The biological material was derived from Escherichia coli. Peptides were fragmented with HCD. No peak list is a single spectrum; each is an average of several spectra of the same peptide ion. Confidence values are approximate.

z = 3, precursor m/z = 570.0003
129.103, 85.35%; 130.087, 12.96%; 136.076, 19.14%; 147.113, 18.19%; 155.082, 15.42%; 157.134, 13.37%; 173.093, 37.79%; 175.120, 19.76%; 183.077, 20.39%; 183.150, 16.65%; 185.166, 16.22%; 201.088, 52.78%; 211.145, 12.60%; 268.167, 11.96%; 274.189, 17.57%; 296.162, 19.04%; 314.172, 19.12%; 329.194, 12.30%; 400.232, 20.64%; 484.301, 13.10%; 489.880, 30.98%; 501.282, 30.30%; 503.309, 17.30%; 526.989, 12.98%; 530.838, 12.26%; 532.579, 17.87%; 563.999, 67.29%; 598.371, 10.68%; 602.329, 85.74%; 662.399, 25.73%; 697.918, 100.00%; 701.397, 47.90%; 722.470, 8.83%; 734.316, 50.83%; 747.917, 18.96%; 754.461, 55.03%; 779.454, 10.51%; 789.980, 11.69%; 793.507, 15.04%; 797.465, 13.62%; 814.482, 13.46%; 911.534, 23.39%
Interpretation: EAIAQRKPLVTTAGPR, 0.99
Modified residues: none | Molecular formula: C74H130N24O22 | Calculated mass: 1706.9792 Da | Matched intensity: 69% | Bonds covered: 13 of 15 | Protein match: Uncharacterized lipoprotein YdcL (ydcL, P64451) | Location: 103-118 | Order not fixed by the main ion series: R6-K7, G14-P15
Ions assigned: 175.120 is y1 +R, 329.194 is y3 +GP, 400.232 is y4 +A, 501.282 is y5 +T, 602.329 is y6 +T, 701.397 is y7 +V, 814.482 is y8 +L, 911.534 is y9 +P, 598.371 is y11++ +RK, 662.399 is y12++ +Q, 697.918 is y13++ +A, 754.461 is y14++ +I, 503.309 is y14+++, 789.980 is y15++ +A, 526.989 is y15+++, 201.088 is b2 +EA, 314.172 is b3 +I, 797.465 is b7, 183.077 is b2-H2O, 296.162 is b3-H2O, 779.454 is b7-H2O, 173.093 is a2, 563.999 is p-H2O+++, 155.082 is internal GP, 183.150 is internal PL-CO, 211.145 is internal PL, 484.301 is internal AQRK